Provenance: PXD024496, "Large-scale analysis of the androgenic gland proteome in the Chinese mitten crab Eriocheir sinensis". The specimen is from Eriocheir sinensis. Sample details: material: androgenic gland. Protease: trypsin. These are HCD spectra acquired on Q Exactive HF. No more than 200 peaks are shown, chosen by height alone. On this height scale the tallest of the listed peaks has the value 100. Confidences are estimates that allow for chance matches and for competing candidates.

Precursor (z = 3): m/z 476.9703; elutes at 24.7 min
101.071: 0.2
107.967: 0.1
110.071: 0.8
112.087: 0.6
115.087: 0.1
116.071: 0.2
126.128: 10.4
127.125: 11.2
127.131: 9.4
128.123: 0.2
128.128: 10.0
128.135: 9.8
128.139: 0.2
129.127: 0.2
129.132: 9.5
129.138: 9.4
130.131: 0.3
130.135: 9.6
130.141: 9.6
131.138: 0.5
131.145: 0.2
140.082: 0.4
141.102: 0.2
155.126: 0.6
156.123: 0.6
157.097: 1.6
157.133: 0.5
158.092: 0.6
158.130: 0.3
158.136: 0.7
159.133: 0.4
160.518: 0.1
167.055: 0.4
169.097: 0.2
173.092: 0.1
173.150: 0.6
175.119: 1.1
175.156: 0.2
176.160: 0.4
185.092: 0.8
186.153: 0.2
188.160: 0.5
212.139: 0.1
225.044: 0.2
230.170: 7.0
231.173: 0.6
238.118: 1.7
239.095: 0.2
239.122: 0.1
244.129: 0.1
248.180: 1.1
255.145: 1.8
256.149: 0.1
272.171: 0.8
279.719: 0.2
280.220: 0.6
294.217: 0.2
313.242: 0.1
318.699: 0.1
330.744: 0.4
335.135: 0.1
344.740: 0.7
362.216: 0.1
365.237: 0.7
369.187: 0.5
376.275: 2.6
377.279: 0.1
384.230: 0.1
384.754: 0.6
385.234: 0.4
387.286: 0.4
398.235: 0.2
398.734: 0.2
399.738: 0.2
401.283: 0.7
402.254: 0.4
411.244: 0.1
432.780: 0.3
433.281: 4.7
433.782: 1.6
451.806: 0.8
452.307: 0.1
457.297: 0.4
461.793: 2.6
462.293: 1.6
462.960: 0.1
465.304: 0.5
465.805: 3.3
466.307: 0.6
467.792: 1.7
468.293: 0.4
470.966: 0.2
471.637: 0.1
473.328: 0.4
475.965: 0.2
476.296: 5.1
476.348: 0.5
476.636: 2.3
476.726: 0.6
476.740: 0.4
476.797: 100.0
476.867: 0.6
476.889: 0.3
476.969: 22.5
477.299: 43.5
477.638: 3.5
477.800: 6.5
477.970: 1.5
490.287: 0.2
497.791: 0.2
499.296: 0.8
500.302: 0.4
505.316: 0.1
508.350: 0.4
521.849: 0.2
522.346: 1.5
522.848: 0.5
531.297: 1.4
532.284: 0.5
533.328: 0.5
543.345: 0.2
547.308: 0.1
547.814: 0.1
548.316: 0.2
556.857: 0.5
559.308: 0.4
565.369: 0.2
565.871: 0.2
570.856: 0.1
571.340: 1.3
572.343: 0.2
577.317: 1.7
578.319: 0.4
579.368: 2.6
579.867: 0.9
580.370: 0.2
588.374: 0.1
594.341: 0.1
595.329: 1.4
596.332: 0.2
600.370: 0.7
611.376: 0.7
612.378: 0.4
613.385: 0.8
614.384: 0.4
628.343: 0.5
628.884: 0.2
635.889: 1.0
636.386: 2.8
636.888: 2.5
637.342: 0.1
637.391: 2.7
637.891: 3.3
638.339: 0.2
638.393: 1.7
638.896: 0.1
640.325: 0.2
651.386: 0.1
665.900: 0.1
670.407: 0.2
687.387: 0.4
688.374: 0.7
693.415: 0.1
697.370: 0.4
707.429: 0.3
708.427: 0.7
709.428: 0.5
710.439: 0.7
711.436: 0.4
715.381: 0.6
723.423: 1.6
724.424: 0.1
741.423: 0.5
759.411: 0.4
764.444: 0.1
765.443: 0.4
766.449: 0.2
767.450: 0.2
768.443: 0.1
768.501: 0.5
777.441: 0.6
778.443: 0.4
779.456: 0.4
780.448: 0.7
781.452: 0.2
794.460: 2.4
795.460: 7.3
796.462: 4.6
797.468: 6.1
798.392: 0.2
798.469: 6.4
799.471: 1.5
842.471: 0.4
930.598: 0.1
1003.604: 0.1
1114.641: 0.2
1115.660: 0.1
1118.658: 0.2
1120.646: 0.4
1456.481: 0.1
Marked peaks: 175.119 (y(1)), 272.171 (y(2)), 499.296 (y(4)), 628.343 (y(5)), 741.423 (y(6)), 842.471 (y(7)), 294.217 (b(1)++), 344.740 (b(2)++), 401.283 (b(3)++), 930.598 (b(4)), 465.805 (b(4)++), 522.346 (b(5)++), 579.368 (b(6)++), 158.092 (y(1)-NH3), 255.145 (y(2)-NH3), 369.187 (y(3)-NH3), 570.856 (b(6)-NH3++), 470.966 (precursor-H2O+++), 476.969 (precursor+++), 112.087 (imm. R-NH3), 230.170 (tag ion), 126.128 (reporter), 127.125 (reporter), 127.131 (reporter), 128.123 (reporter), 128.128 (reporter), 128.135 (reporter), 128.139 (reporter), 129.127 (reporter), 129.132 (reporter), 129.138 (reporter), 130.131 (reporter), 130.135 (reporter), 130.141 (reporter), 131.138 (reporter), 131.145 (reporter), 231.173 (tag ion M+1), 256.149 (y(2)-NH3 M+1), 466.307 (b(4)++ M+1), 500.302 (y(4) M+1), 522.848 (b(5)++ M+1), 579.867 (b(6)++ M+1), 580.370 (b(6)++ M+2)
Peptide call: [+229.1629]-K[+229.1629]TLEINPR
Estimated probability: 99%
Modifications: a TMT 6/10/11-plex tag on the N-terminus and a TMT 6/10/11-plex tag on K1; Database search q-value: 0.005; Protein: Heat shock protein 83 (HSP90, A0AAF0YZZ3); Precursor neutral mass: 1427.889 Da; Order taken from the database: none